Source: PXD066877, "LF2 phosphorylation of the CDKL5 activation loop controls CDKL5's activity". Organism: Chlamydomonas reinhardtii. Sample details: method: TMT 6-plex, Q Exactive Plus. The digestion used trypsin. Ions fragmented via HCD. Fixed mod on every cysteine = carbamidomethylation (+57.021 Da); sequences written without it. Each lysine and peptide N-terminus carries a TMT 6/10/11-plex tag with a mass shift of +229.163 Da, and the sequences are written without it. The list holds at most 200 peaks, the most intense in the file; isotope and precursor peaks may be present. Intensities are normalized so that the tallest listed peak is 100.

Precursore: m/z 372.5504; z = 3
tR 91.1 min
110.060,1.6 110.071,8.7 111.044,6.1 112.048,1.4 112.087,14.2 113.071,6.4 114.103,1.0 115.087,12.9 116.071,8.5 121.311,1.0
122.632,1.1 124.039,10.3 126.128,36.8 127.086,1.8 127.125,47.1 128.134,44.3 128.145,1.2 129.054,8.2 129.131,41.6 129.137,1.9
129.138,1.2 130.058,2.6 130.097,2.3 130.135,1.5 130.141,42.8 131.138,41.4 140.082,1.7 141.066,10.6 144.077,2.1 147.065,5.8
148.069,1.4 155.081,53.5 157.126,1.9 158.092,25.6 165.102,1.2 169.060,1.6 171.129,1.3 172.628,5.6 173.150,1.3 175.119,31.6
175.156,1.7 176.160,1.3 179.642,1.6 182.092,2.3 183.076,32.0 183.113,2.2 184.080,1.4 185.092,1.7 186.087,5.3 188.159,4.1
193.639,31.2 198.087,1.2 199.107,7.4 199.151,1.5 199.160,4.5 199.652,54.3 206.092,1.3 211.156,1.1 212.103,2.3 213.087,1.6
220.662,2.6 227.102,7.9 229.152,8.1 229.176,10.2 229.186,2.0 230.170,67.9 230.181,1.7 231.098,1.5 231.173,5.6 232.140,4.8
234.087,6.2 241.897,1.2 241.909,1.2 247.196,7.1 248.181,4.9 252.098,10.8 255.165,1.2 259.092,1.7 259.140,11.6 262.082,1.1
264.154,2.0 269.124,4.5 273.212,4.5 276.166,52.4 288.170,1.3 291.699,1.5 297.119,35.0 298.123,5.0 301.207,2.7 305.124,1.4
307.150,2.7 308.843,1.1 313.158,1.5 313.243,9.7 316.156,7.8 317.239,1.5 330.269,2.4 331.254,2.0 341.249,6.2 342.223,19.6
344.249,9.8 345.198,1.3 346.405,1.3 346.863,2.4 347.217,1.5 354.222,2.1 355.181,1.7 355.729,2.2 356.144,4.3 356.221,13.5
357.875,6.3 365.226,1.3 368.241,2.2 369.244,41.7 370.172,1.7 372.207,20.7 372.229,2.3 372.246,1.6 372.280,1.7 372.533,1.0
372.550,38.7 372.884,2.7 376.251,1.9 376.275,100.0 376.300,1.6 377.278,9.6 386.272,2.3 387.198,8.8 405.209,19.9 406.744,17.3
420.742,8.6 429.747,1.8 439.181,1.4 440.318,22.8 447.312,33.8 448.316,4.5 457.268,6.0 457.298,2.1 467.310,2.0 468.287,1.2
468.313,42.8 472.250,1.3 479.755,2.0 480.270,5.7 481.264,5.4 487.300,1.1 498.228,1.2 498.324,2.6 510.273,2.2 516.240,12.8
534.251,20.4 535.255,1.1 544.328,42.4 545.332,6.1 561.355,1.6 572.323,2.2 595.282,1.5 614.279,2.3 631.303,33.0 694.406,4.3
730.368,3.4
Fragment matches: y1 = 175.119, y2 = 276.166, y3 = 405.209, y4 = 534.251, y5 = 631.303, y5^2+ = 316.156, y6 = 730.368, b1 = 386.272, b1^2+ = 193.639, b3^2+ = 291.699, b4^2+ = 356.221, b5^2+ = 420.742, y1-NH3 = 158.092, y2-NH3 = 259.140, y3-H2O = 387.198, y4-H2O = 516.240, y5-NH3 = 614.279, y5-H2O^2+ = 307.150, b2-NH3 = 468.313, b4-NH3 = 694.406, b4-H2O^2+ = 347.217, prec^3+ = 372.550, int. PEE = 356.144, immonium R-NH3 = 112.087, intact tag = 230.170, tag reporter = 126.128, tag reporter = 127.125, tag reporter = 128.134, tag reporter = 129.131, tag reporter = 129.137, tag reporter = 129.138, tag reporter = 130.135, tag reporter = 130.141, tag reporter = 131.138, intact tag iso1 = 231.173, prec^3+ iso1 = 372.884, y4 iso1 = 535.255
Possible sequences:
- RVPEETR [99%]
Mods: only the fixed ones | Formula: C44[13C]4H83N14[15N]O15 | Theoretical neutral mass: 1114.6298 Da | Error: -0.3 ppm | Intensity explained: 46% | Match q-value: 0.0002 | Neutral mass: 1114.629 Da | Order not fixed by the main ion series: none